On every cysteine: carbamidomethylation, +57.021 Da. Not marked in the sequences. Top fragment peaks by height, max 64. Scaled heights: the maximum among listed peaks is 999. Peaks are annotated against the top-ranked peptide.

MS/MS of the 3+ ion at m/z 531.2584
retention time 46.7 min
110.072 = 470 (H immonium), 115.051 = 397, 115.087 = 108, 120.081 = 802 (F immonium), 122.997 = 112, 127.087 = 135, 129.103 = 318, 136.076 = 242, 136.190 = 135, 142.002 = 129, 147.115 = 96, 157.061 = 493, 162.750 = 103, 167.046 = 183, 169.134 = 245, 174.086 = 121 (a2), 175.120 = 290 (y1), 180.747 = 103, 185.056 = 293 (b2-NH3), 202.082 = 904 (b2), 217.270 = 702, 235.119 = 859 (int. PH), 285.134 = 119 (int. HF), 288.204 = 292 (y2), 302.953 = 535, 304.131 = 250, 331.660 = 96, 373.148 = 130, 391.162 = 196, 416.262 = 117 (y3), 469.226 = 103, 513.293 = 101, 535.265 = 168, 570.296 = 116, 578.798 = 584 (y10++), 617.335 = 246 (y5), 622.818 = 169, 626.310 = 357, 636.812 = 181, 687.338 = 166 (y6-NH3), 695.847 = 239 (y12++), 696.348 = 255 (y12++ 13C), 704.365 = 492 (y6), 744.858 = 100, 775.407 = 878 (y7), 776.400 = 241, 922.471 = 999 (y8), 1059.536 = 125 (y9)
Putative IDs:
  SNFSPHFASSNQLR	0.99
Formula: C69H102N22O22; Error: -0.3 ppm; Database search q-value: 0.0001; Organism: Homo sapiens; Neutral mass: 1590.753 Da; Order taken from the database: S1-N2, F3-S4, S10-N11

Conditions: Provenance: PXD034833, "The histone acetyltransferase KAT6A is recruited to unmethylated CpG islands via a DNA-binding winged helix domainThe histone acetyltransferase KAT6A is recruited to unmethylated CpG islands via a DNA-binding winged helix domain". Species sampled: Homo sapiens. The sample: strain: HEK293; material: cells; extract: FLAG immunoprecipitation. Proteolytic enzyme: trypsin. Fragmentation by HCD; spectra measured on Q Exactive HF.